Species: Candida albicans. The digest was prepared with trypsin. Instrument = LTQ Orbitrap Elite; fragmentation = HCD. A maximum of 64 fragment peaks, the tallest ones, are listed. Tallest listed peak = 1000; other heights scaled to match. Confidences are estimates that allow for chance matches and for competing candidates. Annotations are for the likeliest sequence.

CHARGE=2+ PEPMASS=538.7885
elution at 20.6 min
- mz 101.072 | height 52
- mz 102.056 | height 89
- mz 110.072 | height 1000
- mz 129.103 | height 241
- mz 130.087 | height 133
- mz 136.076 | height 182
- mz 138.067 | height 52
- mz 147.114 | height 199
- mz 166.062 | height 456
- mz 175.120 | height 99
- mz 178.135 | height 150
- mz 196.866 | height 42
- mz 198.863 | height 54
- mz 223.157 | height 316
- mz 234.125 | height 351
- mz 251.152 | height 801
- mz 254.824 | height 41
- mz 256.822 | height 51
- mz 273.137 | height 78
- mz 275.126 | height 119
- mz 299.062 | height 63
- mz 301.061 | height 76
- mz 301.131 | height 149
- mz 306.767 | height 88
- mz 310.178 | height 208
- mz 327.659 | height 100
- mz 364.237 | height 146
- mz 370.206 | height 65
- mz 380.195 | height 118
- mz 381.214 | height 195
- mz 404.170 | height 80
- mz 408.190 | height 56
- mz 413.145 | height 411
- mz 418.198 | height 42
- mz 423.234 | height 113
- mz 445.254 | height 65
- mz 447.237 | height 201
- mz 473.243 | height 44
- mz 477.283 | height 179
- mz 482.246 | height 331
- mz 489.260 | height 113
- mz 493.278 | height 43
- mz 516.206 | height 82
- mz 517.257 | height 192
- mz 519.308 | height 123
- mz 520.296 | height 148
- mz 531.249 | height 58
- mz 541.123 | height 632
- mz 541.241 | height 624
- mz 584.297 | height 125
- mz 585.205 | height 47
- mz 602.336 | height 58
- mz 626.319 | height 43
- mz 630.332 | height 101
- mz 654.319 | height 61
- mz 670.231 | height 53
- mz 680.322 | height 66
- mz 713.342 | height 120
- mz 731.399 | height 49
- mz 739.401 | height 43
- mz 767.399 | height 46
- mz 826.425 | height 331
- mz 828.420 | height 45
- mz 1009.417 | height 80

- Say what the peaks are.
  102.056 (Imm-E), 110.072 (Imm-H), 129.103 (y1-H2O), 130.087 (y1-NH3), 136.076 (Imm-Y), 147.114 (y1), 223.157 (a2), 251.152 (b2), 273.137 (internal-HY-CO), 275.126 (internal-HH), 301.131 (internal-HY), 310.178 (y2), 364.237 (b3), 380.195 (internal-HLE), 404.170 (internal-EHH), 447.237 (y3), 473.243 (y7-H2O^2+), 482.246 (y7^2+), 493.278 (b4), 517.257 (internal-HLEH), 584.297 (y4), 713.342 (y5), 739.401 (a6), 767.399 (b6), 826.425 (y6)

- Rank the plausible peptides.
  LHLEHHYK [99%]

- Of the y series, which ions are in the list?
  y1, y2, y3, y4, y5, y6 and y7.